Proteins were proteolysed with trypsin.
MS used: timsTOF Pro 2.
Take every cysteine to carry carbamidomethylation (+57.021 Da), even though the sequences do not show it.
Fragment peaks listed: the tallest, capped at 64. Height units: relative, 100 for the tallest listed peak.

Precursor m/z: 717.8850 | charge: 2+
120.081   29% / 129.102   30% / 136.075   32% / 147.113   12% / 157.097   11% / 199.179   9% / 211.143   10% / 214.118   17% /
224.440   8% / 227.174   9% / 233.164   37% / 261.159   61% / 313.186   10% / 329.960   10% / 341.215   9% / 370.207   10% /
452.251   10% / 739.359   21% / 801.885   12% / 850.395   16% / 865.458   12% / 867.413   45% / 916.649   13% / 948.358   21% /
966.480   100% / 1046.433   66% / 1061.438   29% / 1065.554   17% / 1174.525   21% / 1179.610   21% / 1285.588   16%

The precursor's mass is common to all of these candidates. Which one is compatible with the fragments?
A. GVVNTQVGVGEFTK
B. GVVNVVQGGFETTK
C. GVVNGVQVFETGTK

B - GVVNVVQGGFETTK. Series b and y, matched ions: 5 for A, 8 for B and 5 for C.

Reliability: firm
Ion assignments: 120.081 is Imm-F, 129.102 is a2+, 147.113 is y1+, 157.097 is b2+, 214.118 is int VN, 313.186 is int VVN, 370.207 is b4+, 452.251 is b5-NH3+, 739.359 is y7+, 850.395 is y8-NH3+, 867.413 is y8+, 966.480 is y9+, 1065.554 is y10+, 1179.610 is y11+